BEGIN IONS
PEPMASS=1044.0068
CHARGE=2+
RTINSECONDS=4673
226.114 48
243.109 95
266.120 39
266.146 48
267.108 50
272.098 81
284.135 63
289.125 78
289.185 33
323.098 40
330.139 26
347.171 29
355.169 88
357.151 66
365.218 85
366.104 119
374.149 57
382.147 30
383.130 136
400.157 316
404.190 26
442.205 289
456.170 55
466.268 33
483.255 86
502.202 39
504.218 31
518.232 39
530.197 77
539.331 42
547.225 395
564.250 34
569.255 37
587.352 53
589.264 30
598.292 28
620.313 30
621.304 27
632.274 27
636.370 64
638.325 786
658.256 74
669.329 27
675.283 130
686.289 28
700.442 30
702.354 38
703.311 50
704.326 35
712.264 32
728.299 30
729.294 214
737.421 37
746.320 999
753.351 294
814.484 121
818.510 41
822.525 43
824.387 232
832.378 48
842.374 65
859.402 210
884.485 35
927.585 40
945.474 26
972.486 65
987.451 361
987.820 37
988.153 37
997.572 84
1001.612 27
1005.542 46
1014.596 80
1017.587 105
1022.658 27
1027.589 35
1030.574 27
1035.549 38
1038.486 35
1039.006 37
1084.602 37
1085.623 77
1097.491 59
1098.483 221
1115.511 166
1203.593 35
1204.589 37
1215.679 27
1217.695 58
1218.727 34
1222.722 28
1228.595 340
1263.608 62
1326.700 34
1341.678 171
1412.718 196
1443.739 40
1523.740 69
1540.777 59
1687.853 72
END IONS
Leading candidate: [Carbamyl]-NNQFQALLQYADPVSAQH
Estimated confidence: very likely
Also possible: none in contention
Mods: carbamylation on the N-terminus
Theoretical neutral mass: 2085.9868 Da
Mass error: +5.9 ppm
Intensity explained: 71%
Source protein: Polypyrimidine tract-binding protein 1 (PTBP1, P26599)
Protein positions: 219-236
Species: Homo sapiens
Residues whose order the peaks leave open: N1-N2, P13-V14, Q17-H18
Peak assignments: 746.320 [b(6)], 638.325 [y(6)], 547.225 [b(4)], 987.451 [y(9)], 1228.595 [y(11)], 400.157 [b(3)], 753.351 [y(7)], 442.205 [y(4)], 824.387 [y(8)], 1098.483 [y(10)-NH3], 729.294 [b(6)-NH3], 859.402 [b(7)], 1412.718 [y(13)], 1341.678 [y(12)], 1115.511 [y(10)], 383.130 [b(3)-NH3], 675.283 [b(5)], 243.109 [NQ internal], 355.169 [y(3)], 483.255 [PVSAQ internal], 272.098 [b(2)], 530.197 [b(4)-NH3], 658.256 [b(5)-NH3], 1687.853 [y(15)], 1523.740 [y(14)-NH3], 842.374 [b(7)-NH3], 972.486 [b(8)], 284.135 [y(2)], 1263.608 [b(10)], 1540.777 [y(14)], 1097.491 [y(10)-H2O], 267.108 [y(2)-NH3], 518.232 [NQFQ internal], 620.313 [y(6)-H2O], 382.147 [b(3)-H2O], 347.171 [FQA internal], 621.304 [y(6)-NH3], 404.190 [QFQ internal]

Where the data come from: The sample was sourced from Homo sapiens. Sample details: strain: BT-474; material: cultured breast cancer cells; extract: full proteome, hydrophilic strong anion exchange fractionation; fraction: 12. MS/MS fragmentation: HCD.